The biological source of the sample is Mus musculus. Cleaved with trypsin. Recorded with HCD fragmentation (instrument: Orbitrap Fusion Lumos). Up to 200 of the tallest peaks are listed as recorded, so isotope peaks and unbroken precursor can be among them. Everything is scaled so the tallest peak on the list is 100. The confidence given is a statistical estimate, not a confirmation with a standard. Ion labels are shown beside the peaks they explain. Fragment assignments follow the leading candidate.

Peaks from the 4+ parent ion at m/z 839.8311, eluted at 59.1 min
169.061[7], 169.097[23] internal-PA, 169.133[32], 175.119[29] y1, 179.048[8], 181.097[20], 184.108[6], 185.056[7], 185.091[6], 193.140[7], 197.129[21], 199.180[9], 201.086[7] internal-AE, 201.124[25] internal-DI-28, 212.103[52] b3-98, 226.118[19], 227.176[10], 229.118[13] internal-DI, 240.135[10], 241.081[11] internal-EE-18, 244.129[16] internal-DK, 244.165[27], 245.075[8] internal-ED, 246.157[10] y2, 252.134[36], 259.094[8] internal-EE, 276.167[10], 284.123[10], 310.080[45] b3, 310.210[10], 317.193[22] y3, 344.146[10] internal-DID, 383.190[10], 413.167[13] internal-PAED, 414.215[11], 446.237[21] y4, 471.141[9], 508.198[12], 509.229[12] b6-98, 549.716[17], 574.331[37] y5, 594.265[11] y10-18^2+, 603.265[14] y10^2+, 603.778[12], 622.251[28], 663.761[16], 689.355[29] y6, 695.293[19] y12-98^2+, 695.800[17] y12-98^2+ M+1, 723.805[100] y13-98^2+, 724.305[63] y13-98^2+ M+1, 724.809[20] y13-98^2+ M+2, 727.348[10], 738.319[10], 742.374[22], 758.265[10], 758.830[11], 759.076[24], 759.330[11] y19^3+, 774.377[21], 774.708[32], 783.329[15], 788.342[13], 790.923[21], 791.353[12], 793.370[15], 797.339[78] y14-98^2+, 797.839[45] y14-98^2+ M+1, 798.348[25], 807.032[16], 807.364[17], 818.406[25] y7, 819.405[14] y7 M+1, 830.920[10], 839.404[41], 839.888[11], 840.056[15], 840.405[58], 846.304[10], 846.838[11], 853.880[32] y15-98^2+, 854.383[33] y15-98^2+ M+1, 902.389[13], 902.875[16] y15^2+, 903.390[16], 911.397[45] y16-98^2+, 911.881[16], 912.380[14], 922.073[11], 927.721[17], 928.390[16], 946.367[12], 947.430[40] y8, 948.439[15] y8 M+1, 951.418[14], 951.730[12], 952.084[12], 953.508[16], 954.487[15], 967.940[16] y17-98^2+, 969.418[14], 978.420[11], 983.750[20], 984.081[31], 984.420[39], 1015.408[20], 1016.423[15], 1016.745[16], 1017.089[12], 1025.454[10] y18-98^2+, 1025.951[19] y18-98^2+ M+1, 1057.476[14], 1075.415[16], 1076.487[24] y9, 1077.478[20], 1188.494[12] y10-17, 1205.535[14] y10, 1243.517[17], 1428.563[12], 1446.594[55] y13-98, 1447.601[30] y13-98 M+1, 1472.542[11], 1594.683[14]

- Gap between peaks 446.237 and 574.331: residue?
  Peak-to-peak difference 128.094; matches lysine (K), residue mass 128.095.

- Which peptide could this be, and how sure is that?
  GAT(ph)PAEDDEDKDIDLFGS(ph)DEEEEDKEAAR (99%)